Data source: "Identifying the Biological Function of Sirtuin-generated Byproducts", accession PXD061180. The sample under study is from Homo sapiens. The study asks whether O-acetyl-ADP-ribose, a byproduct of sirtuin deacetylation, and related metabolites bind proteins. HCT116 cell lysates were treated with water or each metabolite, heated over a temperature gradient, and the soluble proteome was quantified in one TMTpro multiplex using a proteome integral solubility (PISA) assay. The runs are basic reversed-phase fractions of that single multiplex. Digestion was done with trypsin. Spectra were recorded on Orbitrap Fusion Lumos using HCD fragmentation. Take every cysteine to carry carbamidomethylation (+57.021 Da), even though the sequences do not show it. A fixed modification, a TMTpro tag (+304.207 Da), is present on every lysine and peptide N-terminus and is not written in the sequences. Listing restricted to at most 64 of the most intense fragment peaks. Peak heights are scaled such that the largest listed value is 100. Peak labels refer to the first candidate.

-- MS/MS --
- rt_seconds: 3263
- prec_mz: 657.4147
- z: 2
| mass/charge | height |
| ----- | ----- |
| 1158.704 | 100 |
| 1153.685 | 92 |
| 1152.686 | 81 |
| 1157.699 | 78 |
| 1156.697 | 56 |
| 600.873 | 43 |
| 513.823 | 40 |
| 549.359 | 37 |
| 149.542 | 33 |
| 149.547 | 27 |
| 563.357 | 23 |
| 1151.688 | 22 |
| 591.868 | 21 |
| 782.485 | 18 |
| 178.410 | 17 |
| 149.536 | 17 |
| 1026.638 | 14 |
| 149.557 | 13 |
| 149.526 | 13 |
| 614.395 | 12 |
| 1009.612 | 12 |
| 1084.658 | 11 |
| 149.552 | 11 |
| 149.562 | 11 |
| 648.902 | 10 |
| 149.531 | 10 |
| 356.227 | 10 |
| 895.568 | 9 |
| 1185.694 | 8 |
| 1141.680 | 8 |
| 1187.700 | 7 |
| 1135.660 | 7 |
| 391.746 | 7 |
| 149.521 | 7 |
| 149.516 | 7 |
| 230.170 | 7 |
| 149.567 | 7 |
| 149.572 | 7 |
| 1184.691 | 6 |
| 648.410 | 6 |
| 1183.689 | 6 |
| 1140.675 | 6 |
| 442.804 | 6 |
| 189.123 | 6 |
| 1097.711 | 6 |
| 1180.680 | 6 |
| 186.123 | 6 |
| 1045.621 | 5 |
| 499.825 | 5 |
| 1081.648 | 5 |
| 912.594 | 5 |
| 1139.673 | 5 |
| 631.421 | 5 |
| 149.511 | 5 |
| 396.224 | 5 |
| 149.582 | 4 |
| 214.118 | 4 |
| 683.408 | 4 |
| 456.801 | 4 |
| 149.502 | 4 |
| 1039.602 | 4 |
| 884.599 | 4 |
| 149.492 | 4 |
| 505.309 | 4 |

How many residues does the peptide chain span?
Residues: 10.

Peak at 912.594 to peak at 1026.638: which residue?
A gap of 114.044 fits asparagine (N), residue mass 114.043.

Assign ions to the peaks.
189.123 y2, 391.746 b5-NH3++, 456.801 b6++, 505.309 b7-NH3++, 513.823 b7++, 563.357 b8++, 591.868 b9++, 614.395 b3-NH3, 631.421 b3, 648.410 p-H2O++, 648.902 p-NH3++, 683.408 y7, 782.485 b5-NH3, 884.599 a6, 895.568 b6-NH3, 912.594 b6, 1009.612 b7-NH3, 1026.638 b7

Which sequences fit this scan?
{"GIRPAINVGL": 0.98}

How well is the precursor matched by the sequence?
The error is -0.2 ppm relative to the theoretical m/z of 657.4149.

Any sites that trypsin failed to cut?
No, none.

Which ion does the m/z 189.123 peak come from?
You are looking at y2 at m/z 189.123, which corresponds to the last 2 residues (GL), charge 1+.

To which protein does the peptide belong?
ATP synthase F(1) complex subunit alpha, mitochondrial (ATP5F1A, P25705), residues 403 to 412.